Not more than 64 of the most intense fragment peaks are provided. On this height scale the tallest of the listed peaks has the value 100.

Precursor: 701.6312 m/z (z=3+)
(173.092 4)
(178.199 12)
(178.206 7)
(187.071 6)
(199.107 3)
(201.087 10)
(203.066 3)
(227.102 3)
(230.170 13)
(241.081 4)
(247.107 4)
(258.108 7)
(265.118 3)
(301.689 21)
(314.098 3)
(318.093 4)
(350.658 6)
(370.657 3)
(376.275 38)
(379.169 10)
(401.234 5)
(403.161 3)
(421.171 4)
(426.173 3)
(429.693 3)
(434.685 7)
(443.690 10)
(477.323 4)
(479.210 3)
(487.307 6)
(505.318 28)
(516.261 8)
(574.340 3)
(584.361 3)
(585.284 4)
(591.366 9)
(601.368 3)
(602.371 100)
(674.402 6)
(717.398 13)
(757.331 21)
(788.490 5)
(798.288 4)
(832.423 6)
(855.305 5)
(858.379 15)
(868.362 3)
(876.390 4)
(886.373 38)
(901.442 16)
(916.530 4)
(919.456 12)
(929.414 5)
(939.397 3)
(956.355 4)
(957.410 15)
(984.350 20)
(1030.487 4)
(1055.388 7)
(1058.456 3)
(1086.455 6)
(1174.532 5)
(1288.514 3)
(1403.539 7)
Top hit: (+229.16)-GNDS(+79.97)DGEAESDDPEK(+229.16)
Match confidence: 99%
Could also be: n/a
Modified residues: a TMT 6/10/11-plex tag on the N-terminus, phosphorylation on S4 and a TMT 6/10/11-plex tag on K15
Formula: C75[13C]8H130N19[15N]2O40P
Monoisotopic mass: 2101.8731 Da
Bonds covered: 12 of 14
Measured neutral mass: 2101.872 Da
Peak identities: int(EA-CO) (173.092) | int(GE) (187.071) | int(PE-CO) (199.107) | int(EA) (201.087) | int(SD) (203.066) | int(PE) (227.102) | whole tag (230.170) | int(GEA) (258.108) | y3(2+) (301.689) | int(SDD) (318.093) | y1 (376.275) | b2 (401.234) | y2-H2O (487.307) | y2 (505.318) | b3 (516.261) | y3-H2O (584.361) | b4-H3PO4 (585.284) | y3 (602.371) | y4 (717.398) | b6-H3PO4 (757.331) | b5 (798.288) | y5 (832.423) | b6 (855.305) | b7-H3PO4 (886.373) | y6-H2O (901.442) | y6 (919.456) | a7 (956.355) | b8-H3PO4 (957.410) | b7 (984.350) | y7-H2O (1030.487) | b8 (1055.388) | b9-H3PO4 (1086.455) | b11-H3PO4 (1288.514) | b12-H3PO4 (1403.539)

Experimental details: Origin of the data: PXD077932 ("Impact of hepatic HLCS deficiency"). The material is from Mus musculus. The sample: run type: fraction series; material: liver; genotype: Hlcs floxed; time: 24 h fasted; tmt mix: eGFP-injected control and iCre-injected Hlcs liver knockout; fraction: 12. Cleaved with trypsin. Instrument and fragmentation method: Orbitrap Fusion Lumos, HCD.